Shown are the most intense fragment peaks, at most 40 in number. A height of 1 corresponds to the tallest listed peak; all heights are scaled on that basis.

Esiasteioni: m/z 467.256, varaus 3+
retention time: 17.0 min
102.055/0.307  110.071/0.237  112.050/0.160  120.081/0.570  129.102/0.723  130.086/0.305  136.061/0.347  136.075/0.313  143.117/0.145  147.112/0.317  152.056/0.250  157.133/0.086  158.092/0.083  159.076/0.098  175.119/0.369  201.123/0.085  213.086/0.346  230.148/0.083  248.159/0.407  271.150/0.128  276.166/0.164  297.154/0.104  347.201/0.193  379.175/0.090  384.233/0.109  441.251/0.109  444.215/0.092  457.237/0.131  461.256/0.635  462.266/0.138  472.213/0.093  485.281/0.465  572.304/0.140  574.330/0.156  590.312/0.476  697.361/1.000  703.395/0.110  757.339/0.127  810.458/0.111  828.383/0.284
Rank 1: NRITPDIEGGVTK (confidence 0.99)
Chemical formula: C59H102N18O21 | Explained intensity: 56% | Species: Caulobacter vibrioides | Order taken from the database: N1-R2, P5-D6, E8-V11
What each peak is: y1 at 147.112; y2 at 248.159; y6 at 590.312; y7 at 703.395; b2 at 271.150; b3 at 384.233; b4 at 485.281; b6 at 697.361; y1-H2O at 129.102; y1-NH3 at 130.086; y2-H2O at 230.148; y6-H2O at 572.304; p-H2O+++ at 461.256; int VT at 201.123; int PD at 213.086; immonium E at 102.055

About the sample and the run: The biological source of the sample is Caulobacter vibrioides NA1000. Experimental condition: strain: NA1000; material: cells; genotype: wild type; time: exponential phase; medium: PYE; extract: SCX fraction, IMAC phosphopeptide enrichment. The protease here was trypsin. The measurements used Q Exactive as the mass spectrometer and HCD for fragmentation.